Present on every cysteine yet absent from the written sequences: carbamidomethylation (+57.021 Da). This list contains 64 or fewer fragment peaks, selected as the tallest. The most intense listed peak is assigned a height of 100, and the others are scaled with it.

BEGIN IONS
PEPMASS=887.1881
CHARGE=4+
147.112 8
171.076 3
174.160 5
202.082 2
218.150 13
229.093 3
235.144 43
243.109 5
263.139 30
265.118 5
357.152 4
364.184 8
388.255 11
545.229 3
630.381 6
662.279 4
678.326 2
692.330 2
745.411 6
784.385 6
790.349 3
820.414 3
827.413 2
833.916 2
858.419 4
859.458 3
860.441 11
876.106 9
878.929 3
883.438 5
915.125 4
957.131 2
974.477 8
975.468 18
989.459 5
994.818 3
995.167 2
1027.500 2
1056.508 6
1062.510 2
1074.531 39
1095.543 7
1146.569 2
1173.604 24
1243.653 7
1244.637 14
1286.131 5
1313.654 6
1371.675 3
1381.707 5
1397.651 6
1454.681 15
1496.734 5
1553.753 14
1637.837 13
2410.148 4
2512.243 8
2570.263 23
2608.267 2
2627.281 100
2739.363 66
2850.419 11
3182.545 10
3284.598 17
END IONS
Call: VYTSNNQLGGPEVMFRNGVTHAVVDN(deam)DLEGIAK (0.98)
Calculated mass: 3544.7256 Da
Share of listed intensity explained: 57%
Source protein: Acetyl-CoA carboxylase (pod-2, H2L0M0)
Location: 1728-1760
Order taken from the database: V1-Y2, S4-Q7, P11-T20, L28-E29, G30-I31
Peak identities:
* 147.112 = y1
* 202.082 = int(SN)
* 218.150 = y2
* 229.093 = int(NN)
* 235.144 = a2
* 243.109 = int(NQ)
* 263.139 = b2
* 265.118 = int(YT)
* 357.152 = int(NNQ)
* 364.184 = b3
* 388.255 = y4
* 630.381 = y6
* 662.279 = b6-17
* 745.411 = y7
* 790.349 = b7-17
* 860.441 = y8
* 876.106 = y25(3+)
* 975.468 = y9
* 1056.508 = y10-18
* 1074.531 = y10
* 1173.604 = y11
* 1244.637 = y12
* 1286.131 = b24(2+)
* 1313.654 = y25(2+)
* 1381.707 = y13
* 2512.243 = y23
* 2608.267 = y25-18
* 2739.363 = y26
* 2850.419 = y27-17
* 3182.545 = y30

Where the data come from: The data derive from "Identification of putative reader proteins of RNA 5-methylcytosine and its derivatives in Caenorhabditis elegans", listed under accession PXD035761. Organism of origin: Caenorhabditis elegans. The sample: material: whole worm lysate, RNA bait pulldown; time: gravid adult; medium: NGM plates with E. coli HB101. Proteolysis: trypsin. Tandem mass spectra were obtained on Q Exactive. Peaks come from MaxQuant's processed lists, in which most multiply charged fragments are given as 1+.